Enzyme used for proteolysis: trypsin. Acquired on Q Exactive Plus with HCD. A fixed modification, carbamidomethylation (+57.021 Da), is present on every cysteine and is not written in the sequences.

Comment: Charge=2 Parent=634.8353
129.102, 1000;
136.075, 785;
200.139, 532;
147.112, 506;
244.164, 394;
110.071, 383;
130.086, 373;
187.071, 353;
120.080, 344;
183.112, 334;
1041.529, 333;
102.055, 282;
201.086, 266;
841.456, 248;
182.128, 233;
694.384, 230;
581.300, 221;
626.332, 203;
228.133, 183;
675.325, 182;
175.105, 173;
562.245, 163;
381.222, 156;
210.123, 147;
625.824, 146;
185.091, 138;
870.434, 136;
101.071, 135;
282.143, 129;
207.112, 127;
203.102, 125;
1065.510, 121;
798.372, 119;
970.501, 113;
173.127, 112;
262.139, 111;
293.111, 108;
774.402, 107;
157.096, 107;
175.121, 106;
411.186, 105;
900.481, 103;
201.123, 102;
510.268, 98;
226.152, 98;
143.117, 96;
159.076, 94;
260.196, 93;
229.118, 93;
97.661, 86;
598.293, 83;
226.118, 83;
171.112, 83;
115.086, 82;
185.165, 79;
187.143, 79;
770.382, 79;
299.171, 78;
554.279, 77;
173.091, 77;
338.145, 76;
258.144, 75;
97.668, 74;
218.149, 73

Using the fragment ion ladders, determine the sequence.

Precursor m/z = 634.8353, charge = 2+, neutral mass = 1267.656 Da.

y ladder, starting at 19.018 for water plus a proton, read from the C-terminus:
y1 147.112: +128.094 = K
y2 244.164: +97.052 = P
y3 381.222: +137.058 = H
y4 510.268: +129.046 = possibly E
y5 581.300: +71.032 = A
y6 694.384: +113.084 = L/I
y7 841.456: +147.072 = F
y8 970.501: +129.045 = E
y9 1041.529: +71.028 = A
Intact peptide (MH+) less the final y ion: 227.13 = tentatively A + R, or L/I + N, or Q + V, order unknown

Series: b; read from: N-terminus; start: a proton (1.007):
b2 228.133: +227.126 = tentatively A + R, or L/I + N, or Q + V, order unknown
b3 299.171: +71.038 = A

Combined: <gap 227.126>AEFLA<gap 129.046>HPK. These steps give only the mass of each gap. Each L may be isoleucine.

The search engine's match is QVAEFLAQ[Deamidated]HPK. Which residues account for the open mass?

- QV: calculated 227.127, observed 227.126
- Q[Deamidated]: calculated 129.043, observed 129.046
Its calculated mass is 1267.656 Da, and the precursor gives 1267.656.

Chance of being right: 99%
Peak annotations: {"101.071": "a1", "102.055": "imm. E", "110.071": "imm. H", "120.080": "imm. F", "129.102": "y1-18", "130.086": "y1-17", "143.117": "VA-28 internal", "147.112": "y1", "171.112": "VA internal", "173.091": "AE-28 internal", "200.139": "a2", "201.086": "AE internal", "210.123": "b2-18", "226.152": "y2-18", "228.133": "b2", "244.164": "y2", "282.143": "b3-17", "299.171": "b3", "338.145": "AQ[Deamidated]H internal", "381.222": "y3", "411.186": "b4-17", "510.268": "y4", "581.300": "y5", "625.824": "precursor-18^2+", "694.384": "y6", "841.456": "y7", "870.434": "b8-18", "970.501": "y8", "1041.529": "y9"}